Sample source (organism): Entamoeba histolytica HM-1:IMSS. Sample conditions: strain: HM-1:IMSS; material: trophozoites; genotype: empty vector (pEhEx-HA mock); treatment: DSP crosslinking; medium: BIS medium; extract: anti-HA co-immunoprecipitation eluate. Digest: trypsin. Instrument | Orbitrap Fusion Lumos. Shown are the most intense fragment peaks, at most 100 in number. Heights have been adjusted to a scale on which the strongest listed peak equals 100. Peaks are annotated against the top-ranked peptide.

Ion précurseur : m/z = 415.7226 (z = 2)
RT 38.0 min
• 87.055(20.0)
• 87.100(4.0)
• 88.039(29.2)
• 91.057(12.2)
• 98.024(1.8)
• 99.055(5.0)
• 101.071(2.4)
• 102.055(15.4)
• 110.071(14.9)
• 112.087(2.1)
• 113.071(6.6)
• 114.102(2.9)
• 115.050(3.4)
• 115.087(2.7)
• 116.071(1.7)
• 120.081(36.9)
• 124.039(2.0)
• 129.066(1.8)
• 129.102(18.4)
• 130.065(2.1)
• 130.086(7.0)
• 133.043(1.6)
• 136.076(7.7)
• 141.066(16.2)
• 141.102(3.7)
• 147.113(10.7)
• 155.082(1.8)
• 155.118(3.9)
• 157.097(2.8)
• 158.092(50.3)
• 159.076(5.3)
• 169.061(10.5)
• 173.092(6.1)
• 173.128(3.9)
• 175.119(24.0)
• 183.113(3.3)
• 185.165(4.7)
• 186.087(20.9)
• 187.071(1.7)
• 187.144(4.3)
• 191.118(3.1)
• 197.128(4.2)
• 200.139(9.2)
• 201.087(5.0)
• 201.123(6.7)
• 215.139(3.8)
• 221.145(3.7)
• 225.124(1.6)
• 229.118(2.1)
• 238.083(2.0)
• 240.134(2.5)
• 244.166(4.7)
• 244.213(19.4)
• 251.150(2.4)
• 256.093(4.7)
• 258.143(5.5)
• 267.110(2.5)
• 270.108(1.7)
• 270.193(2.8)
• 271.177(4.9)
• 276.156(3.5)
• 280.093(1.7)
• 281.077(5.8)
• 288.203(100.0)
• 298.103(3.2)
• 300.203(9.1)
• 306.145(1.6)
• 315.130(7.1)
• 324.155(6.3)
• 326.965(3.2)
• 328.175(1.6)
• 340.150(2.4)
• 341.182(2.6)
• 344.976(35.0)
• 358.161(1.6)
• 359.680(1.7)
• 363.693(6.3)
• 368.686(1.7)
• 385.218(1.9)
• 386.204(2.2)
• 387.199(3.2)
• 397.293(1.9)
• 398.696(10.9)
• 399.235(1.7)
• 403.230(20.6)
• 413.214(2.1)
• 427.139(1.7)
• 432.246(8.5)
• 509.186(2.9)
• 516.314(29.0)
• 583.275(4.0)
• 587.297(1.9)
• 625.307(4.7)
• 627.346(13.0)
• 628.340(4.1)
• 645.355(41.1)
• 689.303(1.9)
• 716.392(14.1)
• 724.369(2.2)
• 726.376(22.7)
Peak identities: 175.119 = y1 +R; 288.203 = y2 +I; 403.230 = y3 +D; 516.314 = y4 +L; 645.355 = y5 +E; 716.392 = y6 +A; 186.087 = b2 +NA; 315.130 = b3 +E; 270.193 = y2-18; 271.177 = y2-17; 385.218 = y3-18; 386.204 = y3-17; 627.346 = y5-18; 169.061 = b2-17; 298.103 = b3-17; 87.055 = a1; 158.092 = a2; 173.092 = internal-AE-28; 201.087 = internal-AE; 201.123 = internal-LD-28; 229.118 = internal-LD; 340.150 = internal-ELD-18; 358.161 = internal-ELD; 88.039 = D immonium; 102.055 = E immonium; 112.087 = R-17 immonium
Interpretation: NAELDIR, 0.99
Theoretical neutral mass: 829.4294 Da
Mass error: +1.5 ppm
Backbone bonds with an ion: 6 of 6
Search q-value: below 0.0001
From protein: phosphatidylinositol 3-kinase (EHI_095130, C4M4S6)
Protein's organism: Entamoeba histolytica
Stretches of unproven order: none